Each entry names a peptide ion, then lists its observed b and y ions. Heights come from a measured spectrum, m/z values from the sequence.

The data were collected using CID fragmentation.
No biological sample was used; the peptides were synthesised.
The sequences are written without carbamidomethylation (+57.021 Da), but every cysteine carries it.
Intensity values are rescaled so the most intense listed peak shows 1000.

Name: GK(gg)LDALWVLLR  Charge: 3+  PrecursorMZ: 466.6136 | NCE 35
175.119 <40> y1
250.681 <140> y4²⁺
288.203 <350> y2
300.167 <80> b2
343.721 <820> y5²⁺
356.703 <280> b6²⁺
400.263 <40> y6²⁺
401.287 <790> y3
413.251 <70> b3
435.782 <210> y7²⁺
449.743 <1000> b7²⁺
499.277 <790> b8²⁺
500.355 <740> y4
528.278 <40> b4
549.837 <30> y9²⁺
555.819 <430> b9²⁺
599.315 <110> b5
612.361 <90> b10²⁺
686.435 <290> y5
712.399 <400> b6
898.478 <110> b7
997.547 <10> b8

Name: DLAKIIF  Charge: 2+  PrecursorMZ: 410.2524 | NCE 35
166.086 <290> y1
229.118 <390> b2
279.170 <30> y2
300.155 <60> b3
327.713 <20> b6²⁺
392.254 <50> y3
428.250 <20> b4
520.349 <110> y4
541.334 <40> b5
591.386 <1000> y5
654.419 <500> b6

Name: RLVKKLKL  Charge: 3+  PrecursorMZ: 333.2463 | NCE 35
132.102 <125> y1
249.182 <28> b4²⁺
251.192 <278> y4²⁺
260.197 <69> y2
270.192 <111> b2
313.229 <181> b5²⁺
315.239 <97> y5²⁺
369.261 <431> b3
369.771 <181> b6²⁺
373.281 <181> y3
433.819 <1000> b7²⁺
497.356 <375> b4
501.376 <264> y4
625.451 <42> b5
629.471 <28> y5
738.535 <28> b6

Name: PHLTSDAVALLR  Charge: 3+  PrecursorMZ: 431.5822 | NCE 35
175.119 <20> y1
201.147 <10> y3²⁺
236.666 <100> y4²⁺
286.200 <160> y5²⁺
288.203 <200> y2
321.719 <40> y6²⁺
326.158 <20> b6²⁺
361.677 <170> b7²⁺
379.232 <10> y7²⁺
401.287 <350> y3
411.211 <910> b8²⁺
422.748 <30> y8²⁺
446.730 <280> b9²⁺
472.324 <1000> y4
473.272 <260> y9²⁺
503.272 <150> b10²⁺
536.283 <10> b5
559.814 <60> b11²⁺
571.393 <90> y5
642.430 <10> y6
651.310 <40> b6
722.347 <420> b7
821.415 <80> b8
892.452 <30> b9

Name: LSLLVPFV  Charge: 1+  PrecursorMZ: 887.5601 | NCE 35
265.155 <20> y2
314.207 <90> b3
362.207 <380> y3
427.292 <80> b4
461.276 <80> y4
526.360 <1000> b5
574.360 <20> y5
623.413 <30> b6
687.444 <20> y6
770.481 <100> b7

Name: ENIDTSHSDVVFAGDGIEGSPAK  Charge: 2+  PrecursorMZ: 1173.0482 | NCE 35
402.235 <30> y4
459.256 <150> y5
588.299 <130> y6
624.317 <20> y13²⁺
660.284 <20> b6
701.383 <20> y7
758.404 <950> y8
797.342 <120> b7
843.410 <130> y17²⁺
873.431 <100> y9
884.374 <100> b8
886.926 <60> y18²⁺
930.453 <610> y10
937.450 <430> y19²⁺
994.963 <170> y20²⁺
999.401 <230> b9
1001.490 <580> y11
1015.951 <10> b20²⁺
1051.505 <120> y21²⁺
1098.470 <400> b10
1099.995 <180> b22²⁺
1108.527 <110> y22²⁺
1148.558 <1000> y12
1197.538 <450> b11
1247.627 <600> y13
1344.607 <290> b12
1346.695 <300> y14
1415.644 <340> b13
1461.722 <220> y15
1472.665 <50> b14
1548.754 <470> y16
1587.692 <510> b15
1644.714 <20> b16
1685.813 <210> y17
1757.798 <110> b17
1772.845 <110> y18
1873.893 <30> y19
1886.840 <130> b18
1943.862 <20> b19
1988.920 <20> y20

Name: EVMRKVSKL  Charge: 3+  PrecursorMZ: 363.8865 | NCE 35
132.102 <30> y1
223.652 <60> y4²⁺
287.700 <20> y5²⁺
347.229 <80> y3
365.750 <40> y6²⁺
415.731 <30> b7²⁺
431.271 <130> y7²⁺
446.297 <60> y4
479.779 <1000> b8²⁺

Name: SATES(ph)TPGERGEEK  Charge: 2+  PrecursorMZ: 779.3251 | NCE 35
260.124 <20> b3
276.155 <60> y2
389.167 <60> b4
405.198 <20> y3
451.222 <30> y8²⁺
462.219 <50> y4
501.746 <30> y9²⁺
556.165 <20> b5
585.245 <120> y10²⁺
618.321 <280> y5
649.767 <100> y11²⁺
657.213 <120> b6
700.290 <430> y12²⁺
706.272 <60> b13²⁺
735.809 <170> y13²⁺
754.266 <40> b7
804.385 <40> y7
901.437 <1000> y8
940.330 <20> b9
1002.485 <350> y9
1096.431 <160> b10
1169.483 <70> y10
1282.495 <150> b12
1411.537 <90> b13

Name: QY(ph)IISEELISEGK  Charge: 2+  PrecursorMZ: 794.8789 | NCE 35
333.177 <50> y3
372.096 <60> b2
388.213 <30> y7²⁺
420.209 <450> y4
485.180 <110> b3
533.293 <240> y5
552.793 <170> y10²⁺
598.264 <130> b4
609.335 <20> y11²⁺
646.377 <240> y6
685.296 <70> b5
730.850 <110> y12²⁺
775.420 <350> y7
814.338 <60> b6
904.462 <200> y8
943.381 <50> b7
991.494 <1000> y9
1056.465 <90> b8
1104.578 <350> y10
1169.549 <140> b9
1217.662 <160> y11
1256.581 <20> b10
1385.624 <10> b11
1442.645 <40> b12
1460.692 <20> y12

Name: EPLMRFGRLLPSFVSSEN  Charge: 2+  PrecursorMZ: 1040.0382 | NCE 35
627.328 <100> b5
699.390 <40> b12²⁺
772.924 <20> b13²⁺
774.397 <40> b6
804.928 <40> y14²⁺
822.458 <60> b14²⁺
831.418 <60> b7
866.389 <160> y8
870.448 <60> y15²⁺
909.490 <100> b16²⁺
926.991 <180> y16²⁺
974.011 <880> b17²⁺
975.517 <1000> y17²⁺
979.473 <60> y9
987.519 <120> b8
1100.603 <20> b9
1213.687 <40> b10
1305.680 <40> y12
1452.748 <40> y13

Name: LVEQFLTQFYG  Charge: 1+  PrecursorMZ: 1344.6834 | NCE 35
617.329 <40> b5
728.361 <30> y6
730.413 <100> b6
831.461 <100> b7
875.430 <40> y7
959.520 <340> b8
1003.488 <30> y8
1106.588 <900> b9
1132.531 <30> y9
1269.651 <1000> b10

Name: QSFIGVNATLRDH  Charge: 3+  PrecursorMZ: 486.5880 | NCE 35
271.104 <91> y2
321.172 <91> y5²⁺
356.690 <91> y6²⁺
413.712 <1000> y7²⁺
427.205 <91> y3
463.246 <273> y8²⁺
491.757 <455> y9²⁺
540.289 <273> y4
548.299 <636> y10²⁺
621.833 <364> y11²⁺
641.337 <364> y5
665.349 <91> y12²⁺
712.374 <182> y6

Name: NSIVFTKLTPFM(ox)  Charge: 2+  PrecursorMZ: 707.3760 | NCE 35
313.122 <50> y2
315.166 <170> b3
395.727 <10> b7²⁺
410.174 <780> y3
414.235 <90> b4
500.762 <20> y8²⁺
502.792 <20> b9²⁺
511.222 <180> y4
550.296 <20> y9²⁺
551.319 <10> b10²⁺
561.303 <50> b5
606.839 <90> y10²⁺
624.306 <100> y5
650.354 <110> y11²⁺
662.351 <120> b6
752.401 <110> y6
790.446 <60> b7
853.449 <160> y7
903.530 <140> b8
1000.517 <400> y8
1004.578 <1000> b9
1099.586 <330> y9
1101.630 <20> b10
1212.670 <20> y10
1248.699 <30> b11

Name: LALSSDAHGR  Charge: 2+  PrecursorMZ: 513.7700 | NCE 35
175.119 <10> y1
185.128 <140> b2
232.140 <60> y2
298.213 <70> b3
321.651 <20> y6²⁺
365.167 <120> y7²⁺
369.199 <100> y3
385.245 <60> b4
421.709 <1000> y8²⁺
426.714 <10> b9²⁺
440.236 <120> y4
457.228 <230> y9²⁺
472.277 <20> b5
555.263 <150> y5
587.304 <50> b6
642.295 <290> y6
658.341 <20> b7
729.327 <530> y7
795.400 <70> b8
842.411 <260> y8
852.421 <20> b9
913.449 <30> y9